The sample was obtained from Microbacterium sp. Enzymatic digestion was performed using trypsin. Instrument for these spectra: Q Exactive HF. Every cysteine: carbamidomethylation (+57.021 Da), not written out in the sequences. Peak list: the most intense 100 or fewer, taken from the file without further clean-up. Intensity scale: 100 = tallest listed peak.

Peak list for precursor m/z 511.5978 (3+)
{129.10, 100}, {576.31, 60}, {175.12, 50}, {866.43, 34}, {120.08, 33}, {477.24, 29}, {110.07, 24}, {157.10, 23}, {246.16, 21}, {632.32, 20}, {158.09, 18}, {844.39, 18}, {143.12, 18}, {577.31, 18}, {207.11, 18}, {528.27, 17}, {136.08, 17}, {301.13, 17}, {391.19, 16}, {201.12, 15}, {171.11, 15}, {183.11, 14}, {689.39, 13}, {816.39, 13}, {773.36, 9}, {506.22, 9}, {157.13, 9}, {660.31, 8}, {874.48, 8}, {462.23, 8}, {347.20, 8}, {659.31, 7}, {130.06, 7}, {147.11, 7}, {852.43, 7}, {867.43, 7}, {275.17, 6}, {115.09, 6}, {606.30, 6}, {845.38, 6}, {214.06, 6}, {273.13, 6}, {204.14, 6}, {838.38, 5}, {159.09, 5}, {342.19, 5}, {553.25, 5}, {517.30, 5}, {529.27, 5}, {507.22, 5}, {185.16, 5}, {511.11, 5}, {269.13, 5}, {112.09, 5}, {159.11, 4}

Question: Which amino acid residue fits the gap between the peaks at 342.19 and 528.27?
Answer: It works out to 186.08, which fits tryptophan (W) (residue mass 186.08).

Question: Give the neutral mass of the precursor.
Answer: The neutral mass is 1531.772 Da, from (m/z − 1.00728) × 3.

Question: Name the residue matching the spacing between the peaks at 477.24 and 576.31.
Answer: They sit 99.07 apart, and that matches valine (V) (residue mass 99.07).

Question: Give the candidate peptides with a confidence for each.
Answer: RGGAWMNAIVSQSR
Estimated probability: 0.99

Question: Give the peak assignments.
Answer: 576.31 -> y5 | 175.12 -> y1 | 477.24 -> y4 | 158.09 -> y1-NH3 | 844.39 -> b8 | 577.31 -> y5 M+1 | 528.27 -> b5 | 689.39 -> y6 | 816.39 -> a8 | 773.36 -> b7 | 874.48 -> y8 | 659.31 -> b6 | 159.09 -> imm. W | 342.19 -> b4 | 529.27 -> b5 M+1 | 112.09 -> imm. R-NH3

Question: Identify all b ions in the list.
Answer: b4, b5, b6, b7 and b8.

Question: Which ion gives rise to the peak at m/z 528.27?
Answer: The identity of the m/z 528.27 peak is b5: the first 5 residues (RGGAW), charge 1+.

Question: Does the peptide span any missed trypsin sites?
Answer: The peptide has 1, after R1.